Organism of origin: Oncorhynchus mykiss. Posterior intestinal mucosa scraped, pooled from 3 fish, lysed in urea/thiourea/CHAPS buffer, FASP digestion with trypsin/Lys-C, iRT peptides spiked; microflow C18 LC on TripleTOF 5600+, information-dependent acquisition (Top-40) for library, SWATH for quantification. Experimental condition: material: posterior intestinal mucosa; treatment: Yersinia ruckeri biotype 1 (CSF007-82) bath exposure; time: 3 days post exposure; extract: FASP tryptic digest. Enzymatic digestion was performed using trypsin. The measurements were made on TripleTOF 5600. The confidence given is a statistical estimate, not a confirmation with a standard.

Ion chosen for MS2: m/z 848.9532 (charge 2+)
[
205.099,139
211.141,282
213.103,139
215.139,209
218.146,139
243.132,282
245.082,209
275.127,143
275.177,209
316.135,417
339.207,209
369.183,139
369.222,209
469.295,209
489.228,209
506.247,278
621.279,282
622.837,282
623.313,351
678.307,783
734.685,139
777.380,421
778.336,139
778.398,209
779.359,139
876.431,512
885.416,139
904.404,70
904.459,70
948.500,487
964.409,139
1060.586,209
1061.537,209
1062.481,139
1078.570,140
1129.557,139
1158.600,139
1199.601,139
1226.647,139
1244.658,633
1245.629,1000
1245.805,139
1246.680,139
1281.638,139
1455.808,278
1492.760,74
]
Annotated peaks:
y5 506.247
y6 +D 621.279
y7 +G 678.307
y8 +V 777.380
y9 +V 876.431
y13 1244.658
y13²⁺ 622.837
b2 +EL 243.132
y5-NH3 489.228
y13-H2O 1226.647
a2 215.139
What it could be:
1. ELPLPSIAVVGDQSSGK 90%
Modified residues: none; Cleavages seen: 7 of 16; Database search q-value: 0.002; Observed mass: 1695.892 Da; Order not fixed by the main ion series: E1-L2, P3-L4, P5-A8, Q13-K17